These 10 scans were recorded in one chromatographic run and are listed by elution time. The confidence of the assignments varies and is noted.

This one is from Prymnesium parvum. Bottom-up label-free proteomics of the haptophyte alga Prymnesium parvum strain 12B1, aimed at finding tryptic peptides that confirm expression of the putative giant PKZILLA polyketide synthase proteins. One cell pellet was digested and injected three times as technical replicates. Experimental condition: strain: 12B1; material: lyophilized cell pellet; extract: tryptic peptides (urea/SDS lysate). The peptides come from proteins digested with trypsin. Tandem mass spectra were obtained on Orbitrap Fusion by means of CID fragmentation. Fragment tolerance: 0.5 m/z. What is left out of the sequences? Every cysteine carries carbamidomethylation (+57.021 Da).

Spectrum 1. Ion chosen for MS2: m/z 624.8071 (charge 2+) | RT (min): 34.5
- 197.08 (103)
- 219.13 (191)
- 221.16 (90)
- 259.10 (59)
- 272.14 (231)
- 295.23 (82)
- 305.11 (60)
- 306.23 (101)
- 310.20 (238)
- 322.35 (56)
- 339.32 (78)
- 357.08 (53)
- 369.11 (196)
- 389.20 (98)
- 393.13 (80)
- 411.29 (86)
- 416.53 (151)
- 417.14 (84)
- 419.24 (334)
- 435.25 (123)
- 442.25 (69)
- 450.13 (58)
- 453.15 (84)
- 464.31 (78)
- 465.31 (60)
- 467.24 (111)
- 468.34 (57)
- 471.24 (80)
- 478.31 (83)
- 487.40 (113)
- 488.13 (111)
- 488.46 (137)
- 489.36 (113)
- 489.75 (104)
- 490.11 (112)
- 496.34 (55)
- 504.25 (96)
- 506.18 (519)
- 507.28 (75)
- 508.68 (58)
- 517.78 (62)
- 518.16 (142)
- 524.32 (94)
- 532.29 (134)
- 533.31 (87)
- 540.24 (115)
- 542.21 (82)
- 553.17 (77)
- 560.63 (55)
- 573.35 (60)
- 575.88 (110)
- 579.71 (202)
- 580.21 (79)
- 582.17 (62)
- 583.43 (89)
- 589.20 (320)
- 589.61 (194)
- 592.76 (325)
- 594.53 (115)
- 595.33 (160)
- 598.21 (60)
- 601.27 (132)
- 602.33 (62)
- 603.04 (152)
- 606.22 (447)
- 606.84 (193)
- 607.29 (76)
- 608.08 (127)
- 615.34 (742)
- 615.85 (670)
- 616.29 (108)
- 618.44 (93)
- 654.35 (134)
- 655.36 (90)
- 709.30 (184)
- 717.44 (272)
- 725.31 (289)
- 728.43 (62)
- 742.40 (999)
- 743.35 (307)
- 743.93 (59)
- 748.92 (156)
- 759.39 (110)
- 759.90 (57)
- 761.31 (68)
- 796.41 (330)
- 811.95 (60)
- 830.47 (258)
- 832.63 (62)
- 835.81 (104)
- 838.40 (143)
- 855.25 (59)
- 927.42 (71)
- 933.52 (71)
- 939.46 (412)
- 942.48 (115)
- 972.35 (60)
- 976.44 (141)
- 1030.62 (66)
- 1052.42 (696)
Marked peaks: 306.23: y2 +MR, 583.43: y4 +NY, 654.35: y5 +A, 725.31: y6 +A, 796.41: y7 +A, 933.52: y8 +H, 467.24: y8 2+, 517.78: y9 2+ +T, 453.15: b4, 524.32: b5 +A, 595.33: b6 +A, 197.08: b2-H2O, 435.25: b4-H2O, 496.34: a5, 615.34: precursor-H2O 2+
Candidates: {"LTTHAAANYMR": "85%"}
Theoretical neutral mass: 1247.6081 Da | Residues whose order the peaks leave open: L1-T2, N8-Y9, M10-R11

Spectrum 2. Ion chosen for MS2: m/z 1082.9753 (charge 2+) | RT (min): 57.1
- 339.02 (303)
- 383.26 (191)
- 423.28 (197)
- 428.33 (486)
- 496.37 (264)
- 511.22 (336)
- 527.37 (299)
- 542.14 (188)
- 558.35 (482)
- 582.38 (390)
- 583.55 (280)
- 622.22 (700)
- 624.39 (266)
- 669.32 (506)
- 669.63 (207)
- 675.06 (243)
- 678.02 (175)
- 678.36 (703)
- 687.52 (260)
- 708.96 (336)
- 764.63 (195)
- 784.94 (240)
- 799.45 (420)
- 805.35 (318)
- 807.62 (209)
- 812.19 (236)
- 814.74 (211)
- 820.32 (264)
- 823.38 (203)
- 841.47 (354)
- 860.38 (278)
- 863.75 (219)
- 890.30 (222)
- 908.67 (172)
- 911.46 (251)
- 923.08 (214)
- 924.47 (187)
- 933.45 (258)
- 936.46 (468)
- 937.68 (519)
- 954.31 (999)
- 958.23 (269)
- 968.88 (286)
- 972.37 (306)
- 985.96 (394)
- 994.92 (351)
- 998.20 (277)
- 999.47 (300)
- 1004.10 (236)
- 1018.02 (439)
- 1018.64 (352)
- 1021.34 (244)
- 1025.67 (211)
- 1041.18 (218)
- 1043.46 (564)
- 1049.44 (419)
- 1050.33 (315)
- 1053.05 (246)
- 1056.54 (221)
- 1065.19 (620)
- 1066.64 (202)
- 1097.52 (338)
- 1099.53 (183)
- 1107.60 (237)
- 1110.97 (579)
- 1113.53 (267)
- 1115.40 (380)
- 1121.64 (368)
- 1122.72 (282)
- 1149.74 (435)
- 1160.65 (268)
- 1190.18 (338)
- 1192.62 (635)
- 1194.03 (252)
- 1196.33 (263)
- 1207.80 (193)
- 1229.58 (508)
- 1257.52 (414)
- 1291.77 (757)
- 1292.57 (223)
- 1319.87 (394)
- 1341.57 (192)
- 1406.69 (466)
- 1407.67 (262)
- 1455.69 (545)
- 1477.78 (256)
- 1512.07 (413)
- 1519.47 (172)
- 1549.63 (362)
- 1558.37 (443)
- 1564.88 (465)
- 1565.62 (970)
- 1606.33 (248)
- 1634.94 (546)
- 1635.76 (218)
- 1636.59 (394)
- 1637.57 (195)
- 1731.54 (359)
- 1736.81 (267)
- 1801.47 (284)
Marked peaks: 678.36: y6, 1121.64: y11, 1192.62: y12 +A, 1291.77: y13 +V, 1406.69: y14 +D, 1477.78: y15 +A, 1564.88: y16 +S, 1736.81: y18 +TA, 428.33: b5, 687.52: b8 +TAS, 972.37: b11 +ADV, 1043.46: b12 +A, 1229.58: b14 +AD, 582.38: b7-H2O, 1025.67: b12-H2O, 1122.72: y11 isotope, 1292.57: y13 isotope, 1407.67: y14 isotope
Candidates: {"ASPTATASADVAADEGADEASEK at M+1": "99%"}
Theoretical neutral mass: 2162.9451 Da | Residues whose order the peaks leave open: A1-A5, T6-A7, A13-D14, E15-A17, D18-K23

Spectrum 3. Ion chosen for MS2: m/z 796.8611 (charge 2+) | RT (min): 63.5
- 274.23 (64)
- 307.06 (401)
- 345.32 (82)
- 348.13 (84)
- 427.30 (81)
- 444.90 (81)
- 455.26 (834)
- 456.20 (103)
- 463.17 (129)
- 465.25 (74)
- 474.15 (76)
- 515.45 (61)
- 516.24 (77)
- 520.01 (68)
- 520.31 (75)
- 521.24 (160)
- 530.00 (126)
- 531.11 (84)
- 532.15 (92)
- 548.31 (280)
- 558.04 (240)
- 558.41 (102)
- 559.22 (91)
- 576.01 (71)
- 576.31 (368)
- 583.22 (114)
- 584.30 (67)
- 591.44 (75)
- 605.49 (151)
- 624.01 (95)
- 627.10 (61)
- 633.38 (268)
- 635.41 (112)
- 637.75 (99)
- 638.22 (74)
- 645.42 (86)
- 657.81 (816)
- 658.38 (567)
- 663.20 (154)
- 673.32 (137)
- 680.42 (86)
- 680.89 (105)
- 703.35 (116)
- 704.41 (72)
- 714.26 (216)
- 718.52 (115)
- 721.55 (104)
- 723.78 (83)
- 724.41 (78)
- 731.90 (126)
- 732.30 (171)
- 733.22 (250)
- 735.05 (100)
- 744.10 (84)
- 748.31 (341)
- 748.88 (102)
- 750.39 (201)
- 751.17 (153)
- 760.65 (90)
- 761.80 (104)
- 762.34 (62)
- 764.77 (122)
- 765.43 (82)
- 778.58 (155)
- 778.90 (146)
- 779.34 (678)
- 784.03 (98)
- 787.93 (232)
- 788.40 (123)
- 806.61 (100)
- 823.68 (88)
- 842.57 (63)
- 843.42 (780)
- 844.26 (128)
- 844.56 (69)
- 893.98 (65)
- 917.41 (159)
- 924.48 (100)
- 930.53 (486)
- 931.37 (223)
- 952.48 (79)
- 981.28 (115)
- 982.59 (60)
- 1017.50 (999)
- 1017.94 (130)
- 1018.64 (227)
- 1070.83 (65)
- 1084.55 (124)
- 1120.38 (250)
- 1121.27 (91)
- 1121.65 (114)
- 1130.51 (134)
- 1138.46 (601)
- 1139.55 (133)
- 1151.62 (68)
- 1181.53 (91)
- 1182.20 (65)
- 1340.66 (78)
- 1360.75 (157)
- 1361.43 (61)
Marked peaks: 455.26: y5, 583.22: y6 +Q, 843.42: y8 +PY, 930.53: y9 +S, 1017.50: y10 +S, 1130.51: y11 +I, 1360.75: y13 +DD, 680.89: y13 2+, 348.13: b3 +TMD, 463.17: b4 +D, 576.31: b5 +I, 663.20: b6 +S, 750.39: b7 +S, 1138.46: b10 +PYQ, 732.30: b7-H2O, 548.31: a5, 787.93: precursor-H2O 2+, 456.20: y5 isotope, 844.26: y8 isotope, 931.37: y9 isotope, 1139.55: b10 isotope
Candidates: {"TMDDISSPYQPGGPK": "99%"}
Theoretical neutral mass: 1591.7188 Da | Peptide ends: one end was not made by the enzyme | Residues whose order the peaks leave open: T1-M2, P8-Y9, P11-K15

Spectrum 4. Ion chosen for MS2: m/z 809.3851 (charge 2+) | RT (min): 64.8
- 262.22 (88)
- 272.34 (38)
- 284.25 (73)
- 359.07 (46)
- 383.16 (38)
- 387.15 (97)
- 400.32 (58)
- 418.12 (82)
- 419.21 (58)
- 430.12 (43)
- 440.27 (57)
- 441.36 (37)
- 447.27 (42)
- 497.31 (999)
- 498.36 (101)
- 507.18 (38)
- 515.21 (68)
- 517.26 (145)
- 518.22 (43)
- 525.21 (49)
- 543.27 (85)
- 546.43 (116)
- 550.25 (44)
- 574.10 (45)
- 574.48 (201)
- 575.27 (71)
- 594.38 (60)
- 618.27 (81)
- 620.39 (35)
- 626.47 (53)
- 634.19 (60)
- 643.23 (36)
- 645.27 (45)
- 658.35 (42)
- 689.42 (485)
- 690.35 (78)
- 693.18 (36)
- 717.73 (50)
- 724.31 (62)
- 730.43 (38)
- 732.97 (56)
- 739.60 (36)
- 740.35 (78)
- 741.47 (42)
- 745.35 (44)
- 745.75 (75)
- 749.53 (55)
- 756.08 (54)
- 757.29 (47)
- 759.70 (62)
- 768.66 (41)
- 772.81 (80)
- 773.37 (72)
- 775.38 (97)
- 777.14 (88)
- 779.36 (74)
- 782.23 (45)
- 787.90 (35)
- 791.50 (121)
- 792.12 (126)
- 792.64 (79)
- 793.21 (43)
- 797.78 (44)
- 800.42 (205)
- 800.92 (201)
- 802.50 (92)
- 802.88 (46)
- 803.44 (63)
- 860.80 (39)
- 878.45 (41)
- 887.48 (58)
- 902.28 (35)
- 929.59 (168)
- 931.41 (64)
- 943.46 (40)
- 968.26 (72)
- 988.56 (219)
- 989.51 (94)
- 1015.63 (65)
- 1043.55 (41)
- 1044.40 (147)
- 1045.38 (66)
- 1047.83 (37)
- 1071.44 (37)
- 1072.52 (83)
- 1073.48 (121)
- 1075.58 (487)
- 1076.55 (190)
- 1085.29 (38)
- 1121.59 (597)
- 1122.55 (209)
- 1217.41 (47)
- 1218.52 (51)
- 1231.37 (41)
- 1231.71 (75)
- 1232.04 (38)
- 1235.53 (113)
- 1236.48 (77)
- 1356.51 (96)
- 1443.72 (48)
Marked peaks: 262.22: y2 +SR, 418.12: y4 +GV, 517.26: y5 +V, 574.48: y6 +G, 689.42: y7 +N[Deamidated], 802.50: y8 +L, 931.41: y9 +E, 988.56: y10 +G, 1075.58: y11 +S, 1231.71: y13 +GV, 272.34: b3 +VGD, 387.15: b4 +D, 543.27: b6 +GV, 929.59: b10, 1044.40: b11 +N[Deamidated], 1356.51: b15, 400.32: y4-H2O, 525.21: b6-H2O, 515.21: a6, 1073.48: a12, 800.42: precursor-H2O 2+, 518.22: y5 isotope, 690.35: y7 isotope, 989.51: y10 isotope, 1045.38: b11 isotope, 1076.55: y11 isotope
Candidates: {"VGDDGVSGELN[Deamidated]GVGVSR": "98%"}
Theoretical neutral mass: 1616.7642 Da | Residues whose order the peaks leave open: V1-D3, G5-V6, G14-V15, S16-R17

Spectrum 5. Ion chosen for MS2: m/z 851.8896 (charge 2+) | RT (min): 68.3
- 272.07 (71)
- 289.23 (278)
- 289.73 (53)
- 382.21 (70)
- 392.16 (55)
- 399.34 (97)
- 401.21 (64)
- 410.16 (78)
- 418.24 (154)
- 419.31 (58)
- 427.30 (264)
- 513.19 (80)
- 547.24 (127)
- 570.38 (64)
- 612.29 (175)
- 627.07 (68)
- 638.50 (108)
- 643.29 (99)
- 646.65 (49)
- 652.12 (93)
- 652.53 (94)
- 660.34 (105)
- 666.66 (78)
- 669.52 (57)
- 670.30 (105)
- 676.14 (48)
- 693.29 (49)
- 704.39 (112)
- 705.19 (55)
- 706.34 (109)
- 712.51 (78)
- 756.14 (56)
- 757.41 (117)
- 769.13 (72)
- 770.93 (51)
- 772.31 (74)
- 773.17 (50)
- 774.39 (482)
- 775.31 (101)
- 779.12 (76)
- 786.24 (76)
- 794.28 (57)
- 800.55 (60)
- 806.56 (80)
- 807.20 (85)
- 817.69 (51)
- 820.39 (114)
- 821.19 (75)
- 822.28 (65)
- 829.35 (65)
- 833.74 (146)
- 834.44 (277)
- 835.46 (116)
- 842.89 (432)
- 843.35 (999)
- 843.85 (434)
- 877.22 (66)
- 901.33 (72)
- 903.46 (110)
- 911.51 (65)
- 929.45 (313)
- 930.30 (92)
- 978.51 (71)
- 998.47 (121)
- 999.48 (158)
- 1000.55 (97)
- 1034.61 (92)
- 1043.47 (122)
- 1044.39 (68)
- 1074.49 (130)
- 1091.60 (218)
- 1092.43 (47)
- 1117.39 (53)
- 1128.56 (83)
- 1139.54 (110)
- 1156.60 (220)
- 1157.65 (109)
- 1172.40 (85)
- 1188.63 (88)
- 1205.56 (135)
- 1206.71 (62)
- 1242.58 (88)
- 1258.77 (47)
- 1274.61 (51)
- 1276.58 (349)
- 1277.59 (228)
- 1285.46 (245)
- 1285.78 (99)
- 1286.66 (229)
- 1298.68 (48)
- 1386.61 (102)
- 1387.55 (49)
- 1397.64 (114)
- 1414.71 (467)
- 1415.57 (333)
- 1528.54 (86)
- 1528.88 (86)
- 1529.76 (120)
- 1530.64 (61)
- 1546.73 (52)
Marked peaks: 289.23: y2 +NR, 418.24: y3 +E, 547.24: y4 +E, 660.34: y5 +I, 774.39: y6 +N, 903.46: y7 +E, 1034.61: y8 +M, 1091.60: y9 +G, 1205.56: y10 +N, 1276.58: y11 +A, 427.30: b3 +[Formyl]-RLE, 612.29: b5 +AN, 800.55: b7 +GM, 929.45: b8 +E, 1043.47: b9 +N, 1156.60: b10 +I, 1414.71: b12 +EE, 401.21: y3-NH3, 757.41: y6-NH3, 1074.49: y9-NH3, 410.16: b3-NH3, 911.51: b8-H2O, 1139.54: b10-NH3, 1397.64: b12-NH3, 399.34: a3, 1128.56: a10, 1386.61: a12, 643.29: y5-NH3 or b11 2+, 843.35: precursor-H2O 2+, 843.85: precursor-NH3 2+, 419.31: y3 isotope, 775.31: y6 isotope, 930.30: b8 isotope, 1044.39: b9 isotope, 1092.43: y9 isotope, 1157.65: b10 isotope, 1206.71: y10 isotope, 1277.59: y11 isotope, 1415.57: b12 isotope
Candidates: {"[Formyl]-RLEANGMENIEENR": "70%"}

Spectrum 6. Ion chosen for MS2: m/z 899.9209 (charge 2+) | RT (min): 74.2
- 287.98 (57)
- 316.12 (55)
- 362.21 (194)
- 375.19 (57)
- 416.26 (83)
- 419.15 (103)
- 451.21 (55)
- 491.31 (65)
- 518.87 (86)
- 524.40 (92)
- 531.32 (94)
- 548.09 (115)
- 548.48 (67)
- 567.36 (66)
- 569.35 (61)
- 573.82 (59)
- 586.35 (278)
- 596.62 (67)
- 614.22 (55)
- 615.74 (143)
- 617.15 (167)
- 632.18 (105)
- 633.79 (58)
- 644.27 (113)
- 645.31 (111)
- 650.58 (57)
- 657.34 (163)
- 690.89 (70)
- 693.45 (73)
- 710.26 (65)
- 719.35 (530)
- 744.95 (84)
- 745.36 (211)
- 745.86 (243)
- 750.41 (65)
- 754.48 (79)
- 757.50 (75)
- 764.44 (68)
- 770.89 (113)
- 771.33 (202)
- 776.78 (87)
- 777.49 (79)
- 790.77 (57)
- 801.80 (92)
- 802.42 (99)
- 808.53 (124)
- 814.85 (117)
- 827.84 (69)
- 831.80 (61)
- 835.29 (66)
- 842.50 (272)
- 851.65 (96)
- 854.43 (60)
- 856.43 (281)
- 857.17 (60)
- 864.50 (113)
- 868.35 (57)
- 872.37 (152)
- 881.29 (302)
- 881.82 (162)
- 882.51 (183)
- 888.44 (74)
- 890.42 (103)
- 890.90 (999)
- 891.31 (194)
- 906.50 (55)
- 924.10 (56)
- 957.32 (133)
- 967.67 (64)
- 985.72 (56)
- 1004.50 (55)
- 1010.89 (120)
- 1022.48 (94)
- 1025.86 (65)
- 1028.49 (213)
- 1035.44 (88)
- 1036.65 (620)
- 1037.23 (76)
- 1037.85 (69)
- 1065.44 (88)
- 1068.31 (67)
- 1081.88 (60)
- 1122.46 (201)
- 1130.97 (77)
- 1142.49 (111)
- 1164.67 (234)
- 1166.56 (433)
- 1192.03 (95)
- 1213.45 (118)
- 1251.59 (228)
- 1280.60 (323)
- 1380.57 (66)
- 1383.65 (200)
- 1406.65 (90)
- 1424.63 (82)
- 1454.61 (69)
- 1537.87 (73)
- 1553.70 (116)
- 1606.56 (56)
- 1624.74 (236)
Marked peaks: 416.26: y4, 586.35: y6 +GL, 657.34: y7 +A, 771.33: y8 +N, 842.50: y9 +A, 1036.65: y11 +HG, 518.87: y11 2+, 1164.67: y12 +Q, 1251.59: y13 +S, 1380.57: y14 +E, 690.89: y14 2+, 719.35: y15 2+ +G, 362.21: b3 +[Formyl]-FAD, 419.15: b4 +G, 548.09: b5 +E, 957.32: b9, 1028.49: b10 +A, 1142.49: b11 +N, 1213.45: b12 +A, 1383.65: b14 +GL, 1553.70: b16 +GI, 1624.74: b17 +A, 569.35: y6-NH3, 754.48: y8-NH3, 617.15: b6-H2O, 745.36: b7-H2O, 872.37: a8, 890.90: precursor-H2O 2+
Candidates: {"[Formyl]-FADGESQHGANAGLGIAR": "80%"}

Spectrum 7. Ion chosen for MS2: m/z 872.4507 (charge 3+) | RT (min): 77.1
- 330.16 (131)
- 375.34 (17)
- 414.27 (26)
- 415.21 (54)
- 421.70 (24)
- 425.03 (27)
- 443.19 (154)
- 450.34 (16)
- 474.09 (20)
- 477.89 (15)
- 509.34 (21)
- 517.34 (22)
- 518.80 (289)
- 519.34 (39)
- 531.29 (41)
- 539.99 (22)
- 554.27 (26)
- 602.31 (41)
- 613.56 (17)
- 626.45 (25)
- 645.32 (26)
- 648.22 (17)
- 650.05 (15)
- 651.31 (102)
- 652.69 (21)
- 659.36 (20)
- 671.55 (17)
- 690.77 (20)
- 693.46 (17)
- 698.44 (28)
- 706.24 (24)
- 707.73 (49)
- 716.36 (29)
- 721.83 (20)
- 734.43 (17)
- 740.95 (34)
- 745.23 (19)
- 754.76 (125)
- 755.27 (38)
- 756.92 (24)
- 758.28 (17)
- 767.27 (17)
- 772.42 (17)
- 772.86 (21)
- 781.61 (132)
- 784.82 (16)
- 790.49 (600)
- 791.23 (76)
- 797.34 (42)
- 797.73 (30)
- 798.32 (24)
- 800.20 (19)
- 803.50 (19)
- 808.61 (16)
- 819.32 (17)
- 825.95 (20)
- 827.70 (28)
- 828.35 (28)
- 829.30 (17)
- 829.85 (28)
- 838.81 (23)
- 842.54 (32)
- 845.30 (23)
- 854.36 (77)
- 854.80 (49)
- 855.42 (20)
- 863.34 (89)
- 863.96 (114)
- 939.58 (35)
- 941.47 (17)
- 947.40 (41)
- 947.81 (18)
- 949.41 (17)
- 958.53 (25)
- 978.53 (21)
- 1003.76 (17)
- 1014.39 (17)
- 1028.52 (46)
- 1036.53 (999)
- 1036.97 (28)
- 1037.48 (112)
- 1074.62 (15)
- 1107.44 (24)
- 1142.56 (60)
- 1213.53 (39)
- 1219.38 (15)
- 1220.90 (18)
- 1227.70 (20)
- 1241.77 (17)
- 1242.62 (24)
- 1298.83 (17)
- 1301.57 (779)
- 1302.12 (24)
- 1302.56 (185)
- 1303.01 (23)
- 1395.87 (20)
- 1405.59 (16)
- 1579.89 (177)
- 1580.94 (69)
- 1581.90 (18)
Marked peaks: 842.54: y9, 1036.53: y11 +PP, 518.80: y11 2+, 1107.44: y12 +A, 509.34: b5, 651.31: b7 +AA, 698.44: b15 2+, 754.76: b16 2+ +L, 1579.89: b17 +A, 790.49: b17 2+, 781.61: b17-H2O 2+, 1580.94: b17 isotope
Candidates: {"ARPP[Oxidation]AAASDAVSLTALAPPPPANSSGGR": "15%", "ARP[Oxidation]PAAASDAVSLTALAPPPPANSSGGR": "15%"}
Too few site-determining ions to place the modification firmly.

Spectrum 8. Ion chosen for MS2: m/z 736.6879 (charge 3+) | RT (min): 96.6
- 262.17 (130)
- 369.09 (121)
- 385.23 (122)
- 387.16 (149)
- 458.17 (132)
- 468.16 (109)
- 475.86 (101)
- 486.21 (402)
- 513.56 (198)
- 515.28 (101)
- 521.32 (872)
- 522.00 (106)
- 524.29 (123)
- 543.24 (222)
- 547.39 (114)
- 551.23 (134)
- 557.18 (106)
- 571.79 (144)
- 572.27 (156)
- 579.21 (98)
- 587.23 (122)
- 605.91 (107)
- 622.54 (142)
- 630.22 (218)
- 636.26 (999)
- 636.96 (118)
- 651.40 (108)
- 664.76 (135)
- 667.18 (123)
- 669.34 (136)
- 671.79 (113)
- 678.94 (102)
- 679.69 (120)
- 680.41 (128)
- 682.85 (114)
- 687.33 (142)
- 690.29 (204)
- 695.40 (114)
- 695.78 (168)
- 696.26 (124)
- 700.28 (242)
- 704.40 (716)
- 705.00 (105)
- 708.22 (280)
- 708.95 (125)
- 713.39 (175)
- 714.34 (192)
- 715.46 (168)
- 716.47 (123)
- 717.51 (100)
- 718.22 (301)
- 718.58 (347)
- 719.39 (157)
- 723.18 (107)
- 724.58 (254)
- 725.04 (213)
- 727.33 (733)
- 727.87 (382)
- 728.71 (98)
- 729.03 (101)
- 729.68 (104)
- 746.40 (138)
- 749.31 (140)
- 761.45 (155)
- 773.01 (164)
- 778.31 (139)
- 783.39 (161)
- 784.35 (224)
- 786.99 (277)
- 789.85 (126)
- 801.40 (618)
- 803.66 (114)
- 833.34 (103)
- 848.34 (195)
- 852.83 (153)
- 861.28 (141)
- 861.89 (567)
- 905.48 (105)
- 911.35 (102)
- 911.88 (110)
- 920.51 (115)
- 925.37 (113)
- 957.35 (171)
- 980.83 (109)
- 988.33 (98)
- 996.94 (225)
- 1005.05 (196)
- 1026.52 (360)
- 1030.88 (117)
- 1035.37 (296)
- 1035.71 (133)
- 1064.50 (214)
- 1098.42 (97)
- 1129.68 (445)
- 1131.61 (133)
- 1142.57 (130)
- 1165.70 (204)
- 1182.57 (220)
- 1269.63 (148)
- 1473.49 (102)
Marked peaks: nothing assigned
Candidates: unidentified

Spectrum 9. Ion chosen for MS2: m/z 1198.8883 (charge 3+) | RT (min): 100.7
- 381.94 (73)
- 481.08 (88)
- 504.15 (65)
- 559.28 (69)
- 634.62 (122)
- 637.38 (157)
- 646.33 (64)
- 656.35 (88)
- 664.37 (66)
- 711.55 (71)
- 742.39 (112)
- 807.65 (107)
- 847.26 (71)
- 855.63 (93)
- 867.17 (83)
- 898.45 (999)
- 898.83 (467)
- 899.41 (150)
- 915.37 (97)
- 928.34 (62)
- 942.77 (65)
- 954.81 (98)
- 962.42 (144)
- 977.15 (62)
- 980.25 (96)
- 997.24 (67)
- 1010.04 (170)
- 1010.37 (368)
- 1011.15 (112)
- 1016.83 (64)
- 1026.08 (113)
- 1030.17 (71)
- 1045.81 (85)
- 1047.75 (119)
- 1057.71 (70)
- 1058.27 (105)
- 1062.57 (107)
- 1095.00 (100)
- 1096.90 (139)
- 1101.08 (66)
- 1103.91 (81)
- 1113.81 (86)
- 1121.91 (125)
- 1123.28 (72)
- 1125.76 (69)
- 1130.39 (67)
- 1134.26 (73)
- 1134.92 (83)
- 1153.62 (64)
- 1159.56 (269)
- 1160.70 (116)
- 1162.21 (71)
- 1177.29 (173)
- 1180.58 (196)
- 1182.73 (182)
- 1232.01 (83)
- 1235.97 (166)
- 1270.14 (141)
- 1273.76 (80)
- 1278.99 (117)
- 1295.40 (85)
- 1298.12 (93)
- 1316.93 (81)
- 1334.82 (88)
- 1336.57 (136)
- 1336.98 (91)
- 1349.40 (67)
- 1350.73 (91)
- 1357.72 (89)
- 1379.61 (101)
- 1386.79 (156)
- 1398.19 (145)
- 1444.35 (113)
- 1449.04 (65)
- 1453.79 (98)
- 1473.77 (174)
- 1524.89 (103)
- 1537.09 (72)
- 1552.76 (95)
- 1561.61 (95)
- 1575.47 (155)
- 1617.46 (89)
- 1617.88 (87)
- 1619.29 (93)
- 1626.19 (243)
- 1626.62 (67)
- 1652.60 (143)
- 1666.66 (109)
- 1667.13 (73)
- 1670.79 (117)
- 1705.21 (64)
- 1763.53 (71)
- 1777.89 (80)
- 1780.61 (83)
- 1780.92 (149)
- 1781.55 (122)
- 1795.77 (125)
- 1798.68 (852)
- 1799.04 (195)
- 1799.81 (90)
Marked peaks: 634.62: y6, 1062.57: y10, 1159.56: y11 +P, 1273.76: y12 +N, 637.38: y12 2+, 1386.79: y13 +L, 1473.77: y14 +S, 1795.77: y18, 898.45: y18 2+, 1278.99: y27 2+, 1336.57: y29 2+ +GG, 1379.61: b16, 1670.79: b19 +GSF, 1798.68: b20 +Q, 997.24: b22 2+ +PP, 1626.19: b35 2+, 1777.89: y18-H2O, 1617.46: b35-H2O 2+, 1180.58: a14, 962.42: y19 2+ or b10-H2O, 1160.70: y11 isotope
Candidates: {"FQGFGSDAIGGGGGGNGSFQPPGASLNPQGQDAGYVPK at M+1": "90%"}
Theoretical neutral mass: 3592.6607 Da | Residues whose order the peaks leave open: F1-I9, G12-N16, G17-F19, G23-A24, Q29-D32, A33-Y35, V36-K38

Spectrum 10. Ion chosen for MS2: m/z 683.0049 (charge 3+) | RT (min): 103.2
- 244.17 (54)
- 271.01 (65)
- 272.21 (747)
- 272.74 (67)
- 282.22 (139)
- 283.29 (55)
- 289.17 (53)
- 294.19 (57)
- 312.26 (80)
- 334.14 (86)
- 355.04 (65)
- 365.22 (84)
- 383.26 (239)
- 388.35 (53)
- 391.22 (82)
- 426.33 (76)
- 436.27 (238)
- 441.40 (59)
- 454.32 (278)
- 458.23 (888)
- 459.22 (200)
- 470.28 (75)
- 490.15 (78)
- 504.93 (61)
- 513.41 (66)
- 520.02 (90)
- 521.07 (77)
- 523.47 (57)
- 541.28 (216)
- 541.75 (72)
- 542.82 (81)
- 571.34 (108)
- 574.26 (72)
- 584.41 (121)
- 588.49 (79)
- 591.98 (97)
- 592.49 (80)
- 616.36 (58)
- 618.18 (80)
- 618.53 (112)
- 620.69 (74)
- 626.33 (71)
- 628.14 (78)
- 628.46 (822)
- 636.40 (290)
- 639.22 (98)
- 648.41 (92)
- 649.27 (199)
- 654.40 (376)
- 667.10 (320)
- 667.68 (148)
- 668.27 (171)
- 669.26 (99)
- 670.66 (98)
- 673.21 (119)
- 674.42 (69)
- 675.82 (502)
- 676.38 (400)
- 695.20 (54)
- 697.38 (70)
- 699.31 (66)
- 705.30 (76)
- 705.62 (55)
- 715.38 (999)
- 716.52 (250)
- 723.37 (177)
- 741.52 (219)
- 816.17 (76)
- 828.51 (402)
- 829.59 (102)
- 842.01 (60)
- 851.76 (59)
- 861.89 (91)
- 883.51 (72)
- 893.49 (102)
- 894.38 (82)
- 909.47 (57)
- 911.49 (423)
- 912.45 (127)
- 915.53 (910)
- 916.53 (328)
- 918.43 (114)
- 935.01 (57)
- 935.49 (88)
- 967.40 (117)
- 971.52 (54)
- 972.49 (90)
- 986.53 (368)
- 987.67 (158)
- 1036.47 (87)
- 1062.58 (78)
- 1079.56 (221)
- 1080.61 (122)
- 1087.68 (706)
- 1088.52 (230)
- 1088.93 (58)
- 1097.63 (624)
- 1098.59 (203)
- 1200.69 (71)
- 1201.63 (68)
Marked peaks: 588.49: y6, 716.52: y7 +K, 1200.69: y13, 816.17: y17 2+, 715.38: b8, 915.53: b10 +EA, 986.53: b11 +A, 935.49: b21 2+, 571.34: y6-NH3, 828.51: y8-NH3, 697.38: b8-H2O, 676.38: precursor-H2O 3+, 829.59: y8-NH3 isotope
Candidates: {"AAAEAAETEAAAAAEKAAAEAR at M+3": "95%"}
Theoretical neutral mass: 2042.9869 Da | Residues whose order the peaks leave open: A1-A5, A6-T8, A12-E15, A17-A21